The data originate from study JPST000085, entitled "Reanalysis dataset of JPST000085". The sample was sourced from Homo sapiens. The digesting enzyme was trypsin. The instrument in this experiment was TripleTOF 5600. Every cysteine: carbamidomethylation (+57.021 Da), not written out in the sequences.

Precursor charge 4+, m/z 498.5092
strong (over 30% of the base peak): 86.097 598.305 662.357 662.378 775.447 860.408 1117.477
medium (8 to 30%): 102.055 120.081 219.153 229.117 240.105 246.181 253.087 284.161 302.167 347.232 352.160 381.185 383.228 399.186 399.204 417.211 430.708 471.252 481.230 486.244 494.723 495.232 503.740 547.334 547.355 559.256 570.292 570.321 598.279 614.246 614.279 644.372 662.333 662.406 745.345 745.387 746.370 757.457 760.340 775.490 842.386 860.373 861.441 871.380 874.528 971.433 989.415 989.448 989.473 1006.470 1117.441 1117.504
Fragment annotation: {"imm L/I": 86.097, "imm E": 102.055, "imm F": 120.081, "a2": 219.153, "y2": 246.181, "y3": 347.232, "b7 2+": 430.708, "b4-H2O": 481.230, "b8 2+": 495.232, "y5": 547.355, "b9 2+": 559.256, "b5": 598.305, "y6-H2O": 644.372, "y6": 662.378, "b6": 745.387, "y7-H2O": 757.457, "y7": 775.447, "b7-H2O": 842.386, "b7": 860.408, "y8": 874.528, "b8-H2O": 971.433, "b8": 989.448, "b9": 1117.504}
ID: FVDHVFDEQVIDSLTVK - 99%
Modified residues: none | Formula: C91H139N21O29 | Monoisotopic mass: 1990.0048 Da | Precursor error: +1.5 ppm | Explained intensity: 52% | Bond coverage: 10 of 16 | Protein match: Dolichyl-diphosphooligosaccharide--protein glycosyltransferase subunit 1 (RPN1, P04843) | Observed mass: 1990.008 Da | Order not shown by the fragments: F1-V5, S13-L14, V16-K17